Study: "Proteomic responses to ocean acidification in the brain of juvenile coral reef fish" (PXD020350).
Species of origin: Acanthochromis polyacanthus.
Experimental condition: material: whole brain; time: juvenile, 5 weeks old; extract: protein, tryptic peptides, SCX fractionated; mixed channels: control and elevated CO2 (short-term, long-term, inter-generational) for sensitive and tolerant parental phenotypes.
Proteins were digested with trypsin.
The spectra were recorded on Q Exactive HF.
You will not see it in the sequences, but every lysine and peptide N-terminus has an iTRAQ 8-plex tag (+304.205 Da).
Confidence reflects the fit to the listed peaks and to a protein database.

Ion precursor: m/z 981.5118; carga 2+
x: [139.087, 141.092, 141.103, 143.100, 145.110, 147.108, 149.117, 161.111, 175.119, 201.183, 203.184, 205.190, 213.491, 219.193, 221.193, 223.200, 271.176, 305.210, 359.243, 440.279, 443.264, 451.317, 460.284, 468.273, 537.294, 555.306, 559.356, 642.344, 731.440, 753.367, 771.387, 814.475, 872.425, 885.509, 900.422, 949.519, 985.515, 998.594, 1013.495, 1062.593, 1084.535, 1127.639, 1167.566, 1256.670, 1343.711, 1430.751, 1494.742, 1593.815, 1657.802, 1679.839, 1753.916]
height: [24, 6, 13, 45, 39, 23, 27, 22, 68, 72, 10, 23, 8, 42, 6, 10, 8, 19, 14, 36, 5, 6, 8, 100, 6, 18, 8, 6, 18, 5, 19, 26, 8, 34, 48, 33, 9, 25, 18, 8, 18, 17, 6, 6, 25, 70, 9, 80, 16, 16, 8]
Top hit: YSSEEIAM[+15.9949]ATVTALR
Certainty: 0.99
PTMs: oxidation on M8
Chemical formula: C77[13C]7H140N21[15N]O29S
Precursor error: +0.4 ppm
Explained intensity: 58%
Bond coverage: 12 of 14
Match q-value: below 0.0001
Organism: Acanthochromis polyacanthus
Residues the ladder does not order: A9-T10, A13-L14
Annotation: {"b1": 468.273, "y14-CH4SO": 1430.751, "y1": 175.119, "b5": 900.422, "a1": 440.279, "y9-CH4SO": 885.509, "y9": 949.519, "y8-CH4SO": 814.475, "y10-CH4SO": 998.594, "y13-CH4SO": 1343.711, "b4": 771.387, "cleaved tag": 305.210, "b2": 555.306, "b7": 1084.535, "y7": 731.440, "b6": 1013.495, "y11-CH4SO": 1127.639, "y3": 359.243, "a6": 985.515, "y14": 1494.742, "y10": 1062.593, "a5": 872.425, "y2-NH3": 271.176, "y4": 460.284, "y5": 559.356, "b3": 642.344, "b2-H2O": 537.294, "b4-H2O": 753.367, "y4-NH3": 443.264}